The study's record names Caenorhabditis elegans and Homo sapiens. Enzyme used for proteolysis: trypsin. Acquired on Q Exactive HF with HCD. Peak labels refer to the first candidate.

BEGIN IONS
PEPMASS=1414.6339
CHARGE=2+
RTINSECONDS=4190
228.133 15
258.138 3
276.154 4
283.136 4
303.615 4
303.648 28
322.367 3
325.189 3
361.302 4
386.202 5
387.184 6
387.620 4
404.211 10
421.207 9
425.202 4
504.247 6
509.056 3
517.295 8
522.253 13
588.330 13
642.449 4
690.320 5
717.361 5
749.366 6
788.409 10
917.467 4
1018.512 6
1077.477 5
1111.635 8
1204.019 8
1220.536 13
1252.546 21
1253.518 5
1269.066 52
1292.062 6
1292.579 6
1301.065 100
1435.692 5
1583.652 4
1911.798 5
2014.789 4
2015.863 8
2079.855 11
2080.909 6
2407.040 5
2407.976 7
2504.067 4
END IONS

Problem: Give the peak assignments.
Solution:
276.154  y2+
404.211  y3+
517.295  y4+
588.330  y5+
788.409  y7+
1018.512  y9+
2079.855  y18+
2407.040  y21+
1204.019  y21++
2504.067  y22+
1252.546  y22++
1301.065  y23++
228.133  b2+
325.189  b3+
917.467  b9+
1911.798  b17+
386.202  y3-H2O+
387.184  y3-NH3+
1220.536  y22-CH4SO++
1269.066  y23-CH4SO++
1292.062  y23-H2O++
421.207  internal PPPE
425.202  internal PPET
522.253  internal PPPET

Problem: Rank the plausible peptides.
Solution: VQPPPETPAEEEM[Oxidation]ETETEAEALQEK [99%]